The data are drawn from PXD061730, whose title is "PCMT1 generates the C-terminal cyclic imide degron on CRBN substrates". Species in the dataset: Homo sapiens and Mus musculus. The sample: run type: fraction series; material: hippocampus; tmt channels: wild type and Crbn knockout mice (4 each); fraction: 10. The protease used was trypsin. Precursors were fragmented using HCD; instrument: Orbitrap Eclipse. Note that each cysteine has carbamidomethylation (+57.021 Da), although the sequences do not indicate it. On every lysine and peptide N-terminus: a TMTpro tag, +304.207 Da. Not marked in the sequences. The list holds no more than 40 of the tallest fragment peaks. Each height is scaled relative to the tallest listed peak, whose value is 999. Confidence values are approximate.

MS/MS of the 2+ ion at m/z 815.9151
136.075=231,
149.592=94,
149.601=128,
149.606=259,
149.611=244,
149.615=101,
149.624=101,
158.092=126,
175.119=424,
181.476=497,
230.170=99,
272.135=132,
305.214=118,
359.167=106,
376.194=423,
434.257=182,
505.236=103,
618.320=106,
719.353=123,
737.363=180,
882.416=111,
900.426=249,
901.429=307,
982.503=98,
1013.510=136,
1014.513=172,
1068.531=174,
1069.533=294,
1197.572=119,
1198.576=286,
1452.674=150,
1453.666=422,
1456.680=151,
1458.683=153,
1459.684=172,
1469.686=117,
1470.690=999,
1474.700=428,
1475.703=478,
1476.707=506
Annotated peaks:
  175.119 y1
  376.194 y3
  505.236 y4
  618.320 y5
  1068.531 y9
  1197.572 y10
  434.257 b1
  737.363 b4
  900.426 b5
  1013.510 b6
  158.092 y1-NH3
  272.135 y2-NH3
  359.167 y3-NH3
  719.353 b4-H2O
  882.416 b5-H2O
  136.075 imm. Y
  305.214 whole tag
  1014.513 b6 iso1
Putative peptide: EESSYILESNR
Posterior probability: 0.50
Other possibilities: EESSYLLESNR 0.50
These differ only by I and L, which have the same mass.
Observed mass: 1629.816 Da